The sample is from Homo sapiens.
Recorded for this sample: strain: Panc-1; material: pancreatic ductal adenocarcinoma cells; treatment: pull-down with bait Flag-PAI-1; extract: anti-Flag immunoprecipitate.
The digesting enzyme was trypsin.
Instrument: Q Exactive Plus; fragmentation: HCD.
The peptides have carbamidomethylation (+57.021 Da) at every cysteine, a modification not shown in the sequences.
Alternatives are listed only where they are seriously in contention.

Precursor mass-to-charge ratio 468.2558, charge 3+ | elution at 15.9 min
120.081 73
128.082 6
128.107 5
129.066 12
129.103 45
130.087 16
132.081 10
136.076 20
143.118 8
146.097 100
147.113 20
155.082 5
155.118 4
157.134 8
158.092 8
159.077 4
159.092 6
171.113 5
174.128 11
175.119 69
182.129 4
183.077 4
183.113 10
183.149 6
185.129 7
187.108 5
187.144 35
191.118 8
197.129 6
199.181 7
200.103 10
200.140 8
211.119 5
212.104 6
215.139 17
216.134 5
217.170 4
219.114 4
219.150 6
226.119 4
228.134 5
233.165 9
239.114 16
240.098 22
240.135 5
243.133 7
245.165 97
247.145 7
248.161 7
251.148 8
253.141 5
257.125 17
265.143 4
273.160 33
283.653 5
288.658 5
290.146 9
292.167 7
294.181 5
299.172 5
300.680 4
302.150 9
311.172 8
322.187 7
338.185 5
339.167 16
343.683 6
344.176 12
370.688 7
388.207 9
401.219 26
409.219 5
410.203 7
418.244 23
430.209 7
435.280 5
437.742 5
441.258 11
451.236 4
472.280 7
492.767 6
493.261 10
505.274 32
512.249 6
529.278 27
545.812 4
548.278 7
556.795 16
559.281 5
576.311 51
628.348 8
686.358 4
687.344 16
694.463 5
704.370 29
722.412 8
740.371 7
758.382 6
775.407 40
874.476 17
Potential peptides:
  VLVCGVLDERSR | 0.90
Mods: only the fixed ones | Chemical formula: C58H103N19O19S | Cleavages seen: 3 of 11 | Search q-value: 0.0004 | Species: Homo sapiens | Order not fixed by the main ion series: V1-G5, L7-S11
Identified fragments: [(158.092, "y_1-NH3"), (175.119, "y_1"), (265.143, "y_4-H2O^2"), (388.207, "y_6^2"), (437.742, "y_7^2"), (529.278, "b_5"), (628.348, "b_6"), (758.382, "y_6-NH3"), (775.407, "y_6"), (874.476, "y_7")]